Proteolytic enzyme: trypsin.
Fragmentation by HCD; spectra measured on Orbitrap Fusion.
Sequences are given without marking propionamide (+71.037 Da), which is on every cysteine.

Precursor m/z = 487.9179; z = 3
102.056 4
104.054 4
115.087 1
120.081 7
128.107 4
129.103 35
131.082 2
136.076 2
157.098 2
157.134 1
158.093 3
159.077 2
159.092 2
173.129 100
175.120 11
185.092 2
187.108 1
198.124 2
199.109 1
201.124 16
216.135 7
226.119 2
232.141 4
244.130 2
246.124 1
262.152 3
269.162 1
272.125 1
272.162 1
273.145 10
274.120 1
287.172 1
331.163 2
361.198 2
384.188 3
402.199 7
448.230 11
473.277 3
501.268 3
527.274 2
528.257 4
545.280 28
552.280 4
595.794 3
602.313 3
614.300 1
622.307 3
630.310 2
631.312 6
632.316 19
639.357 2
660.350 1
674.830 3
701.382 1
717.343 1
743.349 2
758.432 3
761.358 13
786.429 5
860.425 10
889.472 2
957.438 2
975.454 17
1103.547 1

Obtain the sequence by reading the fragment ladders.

Precursor (3+) at m/z 487.9179: neutral mass 1460.732 Da.

Reading the y ions from the C-terminus, with water plus a proton (19.018) as the start:
y1 175.120: +156.102 = R
y2 361.198: +186.078 = W
y3 448.230: +87.032 = S
y4 545.280: +97.050 = P
y5 632.316: +87.036 = S
y6 761.358: +129.042 = E
y7 860.425: +99.067 = V
y8 975.454: +115.029 = D
y9 1103.547: +128.093 = K
Subtracting the last y ion from MH+: 358.19 = a gap, not read here

Starting from a proton (1.007), the b series reads from the N-terminus:
b2 201.124: +200.117 = a gap that fits L/I + S, or T + V (order open)
b3 272.162: +71.038 = A
b ion 602.313: +330.151 = a gap that fits C(+71.04) + R (order open)
b ion 701.382: +99.069 = V

Joining the ladders at b 272.162 and y 1103.547: 87.04 = S

Reading, N- to C-terminus: [200.117 Da]ASKDVESPSWR (unresolved stretches are given as masses).

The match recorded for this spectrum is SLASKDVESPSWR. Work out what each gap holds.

200.117 = SL (calculated 200.116)
The whole peptide comes to 1460.726 Da, against 1460.732 measured.

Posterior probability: 0.99
Peak annotations:
175.120: y1
361.198: y2
448.230: y3
545.280: y4
273.145: y4²⁺
632.316: y5
761.358: y6
860.425: y7
975.454: y8
1103.547: y9
552.280: y9²⁺
595.794: y10²⁺
631.312: y11²⁺
201.124: b2
272.162: b3
602.313: b6
701.382: b7
158.093: y1-NH3
527.274: y4-H2O
528.257: y4-NH3
614.300: y5-H2O
743.349: y6-H2O
957.438: y8-H2O
622.307: y11-H2O²⁺
173.129: a2
131.082: internal-AS-CO
157.098: internal-SP-CO
159.077: internal-AS
185.092: internal-SP
198.124: internal-SK-H2O
216.135: internal-SK
244.130: internal-KD
246.124: internal-SW-CO
269.162: internal-ASK-H2O
272.125: internal-SPS
274.120: internal-SW
287.172: internal-ASK
331.163: internal-SKD
402.199: internal-ASKD
102.056: immonium E
159.092: immonium W